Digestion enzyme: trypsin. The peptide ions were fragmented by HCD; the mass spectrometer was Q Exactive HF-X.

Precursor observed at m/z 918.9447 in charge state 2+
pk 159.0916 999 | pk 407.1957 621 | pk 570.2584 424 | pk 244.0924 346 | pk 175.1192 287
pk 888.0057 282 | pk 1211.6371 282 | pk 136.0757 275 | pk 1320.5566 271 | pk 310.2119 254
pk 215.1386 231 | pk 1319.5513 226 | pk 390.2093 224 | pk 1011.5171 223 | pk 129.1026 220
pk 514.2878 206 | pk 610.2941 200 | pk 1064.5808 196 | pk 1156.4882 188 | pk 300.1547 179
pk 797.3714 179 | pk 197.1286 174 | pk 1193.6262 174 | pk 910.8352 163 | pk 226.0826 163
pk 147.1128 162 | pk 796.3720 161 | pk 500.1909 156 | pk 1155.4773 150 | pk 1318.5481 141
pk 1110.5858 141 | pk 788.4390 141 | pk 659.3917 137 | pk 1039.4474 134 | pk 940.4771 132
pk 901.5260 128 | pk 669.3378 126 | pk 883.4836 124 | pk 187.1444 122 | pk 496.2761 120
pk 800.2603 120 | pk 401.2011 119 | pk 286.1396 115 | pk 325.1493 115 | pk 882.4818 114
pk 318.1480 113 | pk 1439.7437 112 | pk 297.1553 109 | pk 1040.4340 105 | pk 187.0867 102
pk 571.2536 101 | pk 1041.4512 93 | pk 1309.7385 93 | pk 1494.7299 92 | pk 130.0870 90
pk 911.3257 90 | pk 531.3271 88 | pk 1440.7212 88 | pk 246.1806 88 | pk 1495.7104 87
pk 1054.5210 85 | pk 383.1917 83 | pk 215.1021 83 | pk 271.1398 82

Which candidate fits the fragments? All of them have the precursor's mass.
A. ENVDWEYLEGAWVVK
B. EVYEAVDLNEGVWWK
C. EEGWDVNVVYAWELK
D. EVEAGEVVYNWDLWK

Answer: A
Series b and y, matched ions: 10 for A, 1 for B, 1 for C and 1 for D.

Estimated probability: 0.99
Peak annotations: y1-H2O (129.1026) | y1-NH3 (130.0870) | imm(Y) (136.0757) | y1 (147.1128) | imm(W) (159.0916) | b2-H2O (226.0826) | b2 (244.0924) | y2 (246.1806) | int LEG (300.1547) | b3-H2O (325.1493) | y4 (531.3271) | y6 (659.3917) | y7 (788.4390) | y8 (901.5260) | y9 (1064.5808) | y10 (1193.6262) | y12 (1494.7299)